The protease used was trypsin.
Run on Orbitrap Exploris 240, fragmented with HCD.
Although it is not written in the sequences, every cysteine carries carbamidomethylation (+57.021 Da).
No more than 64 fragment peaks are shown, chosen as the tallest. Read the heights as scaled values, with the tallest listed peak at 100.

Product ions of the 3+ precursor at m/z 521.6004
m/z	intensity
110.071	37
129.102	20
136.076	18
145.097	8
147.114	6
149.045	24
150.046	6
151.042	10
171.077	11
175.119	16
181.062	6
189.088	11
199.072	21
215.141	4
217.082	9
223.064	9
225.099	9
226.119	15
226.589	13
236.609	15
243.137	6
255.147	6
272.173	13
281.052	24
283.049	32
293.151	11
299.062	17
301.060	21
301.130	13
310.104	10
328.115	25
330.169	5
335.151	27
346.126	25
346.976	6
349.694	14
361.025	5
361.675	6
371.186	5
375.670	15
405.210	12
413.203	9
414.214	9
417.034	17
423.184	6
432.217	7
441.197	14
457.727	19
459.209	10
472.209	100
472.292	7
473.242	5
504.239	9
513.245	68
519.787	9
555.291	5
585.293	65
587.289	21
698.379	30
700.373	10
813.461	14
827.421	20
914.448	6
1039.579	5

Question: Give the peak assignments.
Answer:
m/z 175.119: y1
m/z 272.173: y2
m/z 473.242: y4
m/z 587.289: y5
m/z 700.373: y6
m/z 813.461: y7
m/z 519.787: y9^2
m/z 301.130: b2
m/z 375.670: b6^2
m/z 432.217: b7^2
m/z 255.147: y2-NH3
m/z 110.071: H immonium
m/z 136.076: Y immonium

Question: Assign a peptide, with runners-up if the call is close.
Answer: YHSHPQLLNSNPR
Probability: 0.99
Other contenders: none in contention

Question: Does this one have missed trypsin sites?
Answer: There are none.

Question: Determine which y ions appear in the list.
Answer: y1, y2, y4, y5, y6, y7 and y9.